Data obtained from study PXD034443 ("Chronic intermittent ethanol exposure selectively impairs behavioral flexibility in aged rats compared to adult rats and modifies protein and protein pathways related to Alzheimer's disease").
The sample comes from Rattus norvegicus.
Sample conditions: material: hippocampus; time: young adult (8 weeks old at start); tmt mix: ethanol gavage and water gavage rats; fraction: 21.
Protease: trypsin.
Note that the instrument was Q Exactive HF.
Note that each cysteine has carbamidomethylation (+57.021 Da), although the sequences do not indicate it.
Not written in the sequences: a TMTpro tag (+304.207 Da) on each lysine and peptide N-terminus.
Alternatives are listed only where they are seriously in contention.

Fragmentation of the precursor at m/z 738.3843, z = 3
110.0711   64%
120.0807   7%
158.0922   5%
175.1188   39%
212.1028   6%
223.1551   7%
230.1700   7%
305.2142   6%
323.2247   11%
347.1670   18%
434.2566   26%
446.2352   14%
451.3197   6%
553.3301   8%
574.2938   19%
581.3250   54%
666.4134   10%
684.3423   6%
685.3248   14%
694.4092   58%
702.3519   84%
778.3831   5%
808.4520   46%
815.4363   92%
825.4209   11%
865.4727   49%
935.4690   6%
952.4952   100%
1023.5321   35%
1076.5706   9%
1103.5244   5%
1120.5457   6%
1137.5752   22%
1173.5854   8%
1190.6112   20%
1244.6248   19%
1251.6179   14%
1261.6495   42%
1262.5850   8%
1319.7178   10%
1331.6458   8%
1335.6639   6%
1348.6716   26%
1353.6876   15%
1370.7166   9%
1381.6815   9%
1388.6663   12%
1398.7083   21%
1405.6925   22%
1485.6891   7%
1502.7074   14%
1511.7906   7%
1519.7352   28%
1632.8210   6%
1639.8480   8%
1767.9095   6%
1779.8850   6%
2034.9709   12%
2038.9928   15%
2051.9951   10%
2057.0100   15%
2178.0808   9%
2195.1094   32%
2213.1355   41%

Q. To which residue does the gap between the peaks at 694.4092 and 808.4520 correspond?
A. Measured gap 114.0428 versus residue mass 114.0429: a match to asparagine (N).

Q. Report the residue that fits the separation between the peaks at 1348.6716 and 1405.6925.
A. The interval measures 57.0209 and matches glycine (G), residue mass 57.0215.

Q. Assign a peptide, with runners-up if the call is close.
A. EFINGPNNAHIQQVGDR, 99%

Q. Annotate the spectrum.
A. H immonium = 110.0711, F immonium = 120.0807, y1-NH3 = 158.0922, y1 = 175.1188, int. PN = 212.1028, cleaved tag = 305.2142, y3 = 347.1670, b1 = 434.2566, y4 = 446.2352, a2 = 553.3301, y5 = 574.2938, b2 = 581.3250, a3 = 666.4134, y6-H2O = 684.3423, y6-NH3 = 685.3248, b3 = 694.4092, y6 = 702.3519, b4 = 808.4520, y7 = 815.4363, b5 = 865.4727, y8-NH3 = 935.4690, y8 = 952.4952, y9 = 1023.5321, b7 = 1076.5706, y10-NH3 = 1120.5457, y10 = 1137.5752, b8-NH3 = 1173.5854, b8 = 1190.6112, b9-NH3 = 1244.6248, y11 = 1251.6179, b9 = 1261.6495, y12-NH3 = 1331.6458, y12 = 1348.6716, a10 = 1370.7166, b10-NH3 = 1381.6815, y13-NH3 = 1388.6663, b10 = 1398.7083, y13 = 1405.6925, y14-NH3 = 1502.7074, b11 = 1511.7906, y14 = 1519.7352, y15 = 1632.8210, b12 = 1639.8480, b13 = 1767.9095, y16 = 1779.8850, prec = 2213.1355

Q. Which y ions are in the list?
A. y1, y3, y4, y5, y6, y7, y8, y9, y10, y11, y12, y13, y14, y15 and y16.

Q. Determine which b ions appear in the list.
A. b1, b2, b3, b4, b5, b7, b8, b9, b10, b11, b12 and b13.

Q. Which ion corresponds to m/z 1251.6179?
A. m/z 1251.6179 is y11: the last 11 residues (NNAHIQQVGDR), charge 1+.

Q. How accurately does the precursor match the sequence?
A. The theoretical value, m/z 738.3843, yields a relative error of 0.0 ppm.